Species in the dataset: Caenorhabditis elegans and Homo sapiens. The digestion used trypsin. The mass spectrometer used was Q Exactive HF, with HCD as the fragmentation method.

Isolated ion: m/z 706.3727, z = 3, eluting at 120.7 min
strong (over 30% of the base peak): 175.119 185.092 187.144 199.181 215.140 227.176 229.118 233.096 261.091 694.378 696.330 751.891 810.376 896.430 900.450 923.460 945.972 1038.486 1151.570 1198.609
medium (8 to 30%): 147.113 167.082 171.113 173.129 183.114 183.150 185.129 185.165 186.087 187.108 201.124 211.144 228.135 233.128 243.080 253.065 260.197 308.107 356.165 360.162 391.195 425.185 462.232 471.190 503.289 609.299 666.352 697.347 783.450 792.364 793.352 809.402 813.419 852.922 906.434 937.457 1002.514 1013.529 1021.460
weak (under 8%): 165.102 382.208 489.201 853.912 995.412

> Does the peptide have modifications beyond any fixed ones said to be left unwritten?
No.

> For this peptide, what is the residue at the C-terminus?
Residue: arginine (R).

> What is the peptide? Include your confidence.
#1 LLVSSDDYGRDLPGVQNLR (0.99)

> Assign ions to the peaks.
945.972 [y17^2] | 199.181 [a2] | 896.430 [y16^2] | 227.176 [b2] | 694.378 [y12^2] | 175.119 [y1] | 751.891 [y13^2] | 783.450 [y7] | 852.922 [y15^2] | 1002.514 [y18^2] | 937.457 [y17-17^2] | 809.402 [y14^2] | 382.208 [int. PGVQ]

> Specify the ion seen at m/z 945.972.
At m/z 945.972: y17^2, corresponding to the last 17 residues (VSSDDYGRDLPGVQNLR), charge 2+.